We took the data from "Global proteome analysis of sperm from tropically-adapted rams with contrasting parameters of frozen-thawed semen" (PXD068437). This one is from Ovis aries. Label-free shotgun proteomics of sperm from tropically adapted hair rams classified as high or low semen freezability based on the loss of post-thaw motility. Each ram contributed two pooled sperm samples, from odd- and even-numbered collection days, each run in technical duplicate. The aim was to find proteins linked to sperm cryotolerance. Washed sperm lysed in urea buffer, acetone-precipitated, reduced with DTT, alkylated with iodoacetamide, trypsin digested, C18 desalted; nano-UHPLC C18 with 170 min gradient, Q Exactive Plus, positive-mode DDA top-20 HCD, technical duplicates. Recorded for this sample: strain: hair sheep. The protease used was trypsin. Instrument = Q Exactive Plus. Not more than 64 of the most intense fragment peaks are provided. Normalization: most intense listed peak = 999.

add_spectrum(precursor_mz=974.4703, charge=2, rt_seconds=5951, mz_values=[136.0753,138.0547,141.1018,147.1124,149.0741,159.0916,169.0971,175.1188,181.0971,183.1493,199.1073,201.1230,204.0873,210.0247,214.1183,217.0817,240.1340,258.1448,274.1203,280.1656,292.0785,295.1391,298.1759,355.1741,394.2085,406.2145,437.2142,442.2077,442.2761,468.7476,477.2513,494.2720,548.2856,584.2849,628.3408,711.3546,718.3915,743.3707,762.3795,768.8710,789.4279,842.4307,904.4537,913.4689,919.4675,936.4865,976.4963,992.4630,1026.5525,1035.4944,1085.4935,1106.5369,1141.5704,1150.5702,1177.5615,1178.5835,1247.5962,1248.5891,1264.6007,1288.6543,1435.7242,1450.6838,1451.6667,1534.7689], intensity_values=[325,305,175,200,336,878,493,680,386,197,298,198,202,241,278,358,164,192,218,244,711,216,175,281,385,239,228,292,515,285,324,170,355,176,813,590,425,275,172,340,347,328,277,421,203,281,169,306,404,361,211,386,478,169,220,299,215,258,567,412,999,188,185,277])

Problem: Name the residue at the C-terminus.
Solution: Lysine, written K.

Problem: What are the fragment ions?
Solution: 159.0916: immonium W | 1264.6007: y13 | 718.3915: y7 | 1106.5369: y11 | 1035.4944: y10 | 217.0817: b2 | 548.2856: y5 | 789.4279: y8 | 477.2513: y4 | 442.2077: PAWS internal | 355.1741: PAW internal | 904.4537: y9 | 406.2145: y3 | 1177.5615: y12 | 274.1203: AAM internal | 147.1124: y1 | 258.1448: y2-NH3 | 1450.6838: y14 | 584.2849: PAWSAA internal

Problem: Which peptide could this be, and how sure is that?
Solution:
* TDLPAWSAAMDAGLAAMQK (99%)

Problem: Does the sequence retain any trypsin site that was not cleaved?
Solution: Missed sites: 0.

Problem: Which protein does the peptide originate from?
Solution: Triokinase and FMN cyclase (TKFC, A0AC11BKL8), residues 466 to 484.

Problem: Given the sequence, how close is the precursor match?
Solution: m/z (calc) = 974.4688; error = +1.6 ppm.

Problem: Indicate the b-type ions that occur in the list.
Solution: b2.